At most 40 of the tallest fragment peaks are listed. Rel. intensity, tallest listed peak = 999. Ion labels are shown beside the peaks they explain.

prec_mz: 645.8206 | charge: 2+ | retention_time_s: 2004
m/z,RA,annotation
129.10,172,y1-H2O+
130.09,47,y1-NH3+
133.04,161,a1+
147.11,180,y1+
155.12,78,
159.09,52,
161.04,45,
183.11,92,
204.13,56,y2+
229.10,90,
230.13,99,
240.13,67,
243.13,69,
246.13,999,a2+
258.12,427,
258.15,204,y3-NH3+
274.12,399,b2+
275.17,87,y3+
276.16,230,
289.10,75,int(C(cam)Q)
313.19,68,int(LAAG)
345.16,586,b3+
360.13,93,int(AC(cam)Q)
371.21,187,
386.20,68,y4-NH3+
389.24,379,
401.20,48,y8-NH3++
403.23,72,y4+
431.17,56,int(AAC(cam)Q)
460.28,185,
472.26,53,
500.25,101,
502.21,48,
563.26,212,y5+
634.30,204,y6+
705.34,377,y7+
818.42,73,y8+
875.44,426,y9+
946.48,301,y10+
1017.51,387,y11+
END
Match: C(cam)LAAGIAAC(cam)QAGK
Certainty: very high, 99%
Lower-ranked matches: n/a
Molecular formula: C52H91N17O17S2
Error: +3.6 ppm
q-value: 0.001
Neutral mass: 1289.627 Da
Cleavage: one end was not made by the enzyme
Order not fixed by the main ion series: C1-L2

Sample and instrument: The sample: organism: Treponema phagedenis; material: cell pellet. Proteins were proteolysed with trypsin. Instrument for these spectra: Q Exactive.